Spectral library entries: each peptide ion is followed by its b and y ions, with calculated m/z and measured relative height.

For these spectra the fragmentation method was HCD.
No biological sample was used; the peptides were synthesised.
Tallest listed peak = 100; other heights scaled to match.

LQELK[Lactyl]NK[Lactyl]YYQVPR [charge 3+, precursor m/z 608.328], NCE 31
175.119	71	y1
186.124	1	y3^2
242.150	52	b2
272.172	46	y2
331.685	4	y5^2
371.193	58	b3
399.721	1	b6^2
413.216	4	y6^2
484.277	9	b4
499.299	45	y4
499.779	9	b7^2
513.274	6	y7^2
581.311	5	b8^2
662.362	100	y5
670.354	9	y9^2
684.393	13	b5
791.417	2	y11^2
798.436	4	b6
825.425	59	y6
855.446	3	y12^2
998.552	6	b7
1025.542	7	y7
1139.584	4	y8
1161.615	1	b8
1324.678	1	b9

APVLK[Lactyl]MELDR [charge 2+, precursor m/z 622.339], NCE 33
169.097	42	b2
175.119	84	y1
268.166	25	b3
290.146	4	y2
332.160	3	y5^2
381.250	9	b4
403.230	9	y3
488.760	6	y7^2
532.273	15	y4
581.366	4	b5
586.821	27	y9^2
663.313	51	y5
863.429	69	y6
976.513	100	y7
1075.582	50	y8
1172.634	5	y9

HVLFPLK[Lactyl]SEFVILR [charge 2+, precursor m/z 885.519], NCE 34
175.119	14	y1
237.135	55	b2
288.203	4	y2
350.219	24	b3
401.287	3	y3
497.287	13	b4
500.355	1	y4
637.379	5	y10^2
647.424	7	y5
710.914	1	y11^2
776.466	2	y6
863.499	9	y7
1063.615	8	y8
1176.699	6	y9
1273.751	100	y10
1369.751	1	b11
1420.820	41	y11
1533.904	76	y12
1632.972	10	y13

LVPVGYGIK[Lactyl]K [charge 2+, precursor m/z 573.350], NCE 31
147.113	15	y1
213.160	22	b2
310.213	2	b3
340.703	1	y5^2
347.229	23	y2
418.747	2	y7^2
460.313	4	y3
466.302	1	b5
467.274	100	y8^2
500.297	1	b9^2
516.808	1	y9^2
517.334	18	y4
680.398	10	y5
686.387	1	b7
737.419	97	y6
836.488	28	y7
933.540	47	y8
1032.609	1	y9

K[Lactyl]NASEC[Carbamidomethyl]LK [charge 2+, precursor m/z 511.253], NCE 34
147.113	100	y1
260.197	45	y2
315.166	6	b2
473.235	15	b4

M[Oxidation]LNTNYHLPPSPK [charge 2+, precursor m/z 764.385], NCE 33
147.113	16	y1
244.166	24	y2
261.127	14	b2
331.198	2	y3
375.170	4	b3
428.250	8	y4
525.303	100	y5
577.304	6	y10^2
599.290	3	b10^2
634.325	3	y11^2
638.387	10	y6
690.867	3	y12^2
753.324	4	b6
775.446	7	y7
890.383	9	b7
938.509	7	y8
1003.467	10	b8
1052.552	6	y9
1153.600	9	y10
1267.643	7	y11

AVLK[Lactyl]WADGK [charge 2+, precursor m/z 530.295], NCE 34
147.113	28	y1
171.113	58	b2
204.134	52	y2
284.197	6	b3
319.161	32	y3
388.701	5	y6^2
390.198	33	y4
445.243	15	y7^2
484.313	3	b4
576.278	100	y5
670.392	2	b5
776.394	68	y6
889.478	84	y7

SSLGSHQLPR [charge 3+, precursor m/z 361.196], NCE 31
136.589	1	y2^2
175.071	34	b2
175.119	18	y1
193.132	1	y3^2
257.161	1	y4^2
272.172	38	y2
288.155	1	b3
325.690	58	y5^2
369.206	22	y6^2
385.256	30	y3
397.717	100	y7^2
454.259	100	y8^2
497.775	34	y9^2
513.314	47	y4
569.268	1	b6
650.373	11	y5
737.405	6	y6
794.427	22	y7

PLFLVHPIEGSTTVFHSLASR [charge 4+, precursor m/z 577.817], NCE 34
175.119	19	y1
211.144	62	b2
262.151	6	y2
333.188	15	y3
335.685	29	y6^2
354.216	4	b6^2
358.213	27	b3
409.219	17	y7^2
446.272	23	y4
458.754	5	y8^2
471.297	24	b4
509.277	5	y9^2
523.805	2	b9^2
533.304	100	y5
534.614	11	y15^3
559.801	4	y10^2
570.365	16	b5
580.301	10	y16^3
603.317	5	y11^2
613.323	2	y17^3
631.828	13	y12^2
670.363	83	y6
696.349	28	y13^2
700.041	17	y19^3
707.424	20	b6
737.736	5	y20^3
746.414	2	b14^2
752.891	11	y14^2
801.418	47	y15^2
817.432	78	y7
869.947	10	y16^2
916.500	23	y8
919.481	3	y17^2
1017.548	19	y9
1103.625	2	b10
1118.595	11	y10
1190.657	2	b11
1205.627	6	y11
1262.649	19	y12
1391.691	22	y13
1504.775	4	y14
1601.828	6	y15

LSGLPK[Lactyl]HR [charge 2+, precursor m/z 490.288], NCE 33
175.119	11	y1
201.123	9	b2
258.145	17	b3
305.177	30	y4^2
312.178	5	y2
361.719	3	y5^2
371.229	1	b4
390.230	2	y6^2
433.746	8	y7^2
512.294	4	y3
609.347	100	y4
722.431	3	y5
779.452	25	y6
866.484	25	y7

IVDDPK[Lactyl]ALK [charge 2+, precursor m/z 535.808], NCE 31
147.113	38	y1
213.160	39	b2
260.197	11	y2
314.705	1	y5^2
328.187	8	b3
331.234	10	y3
372.219	1	y6^2
406.213	1	b7^2
443.214	3	b4
531.350	2	y4
628.403	83	y5
743.430	17	y6
811.420	3	b7
858.457	100	y7
924.504	1	b8
957.525	35	y8

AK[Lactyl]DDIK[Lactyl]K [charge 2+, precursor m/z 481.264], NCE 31
147.113	44	y1
272.160	34	b2
347.229	44	y2
387.187	12	b3
445.745	32	y6^2
460.313	16	y3
502.214	8	b4
575.340	16	y4
615.298	4	b5
690.367	100	y5
815.415	1	b6
890.483	10	y6

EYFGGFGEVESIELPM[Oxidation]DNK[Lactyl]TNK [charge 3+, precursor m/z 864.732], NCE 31
131.081	3	y2^2
147.113	14	y1
261.156	13	y2
293.113	33	b2
362.203	11	y3
440.182	3	b3
469.716	2	y7^2
497.203	3	b4
518.242	100	y8^2
554.225	1	b5
562.320	5	y4
574.784	11	y9^2
639.306	1	y10^2
676.362	12	y5
701.293	10	b6
758.314	8	b7
791.389	18	y6
887.357	17	b8
938.425	14	y7
946.451	1	y16^2
986.425	15	b9
1019.986	2	y17^2
1035.478	87	y8
1048.496	1	y18^2
1077.007	1	y19^2
1115.468	10	b10
1148.562	17	y9
1202.500	6	b11
1223.541	1	b21^2
1277.604	12	y10
1315.584	3	b12
1390.688	1	y11
1444.627	6	b13
1477.720	2	y12
1557.711	1	b14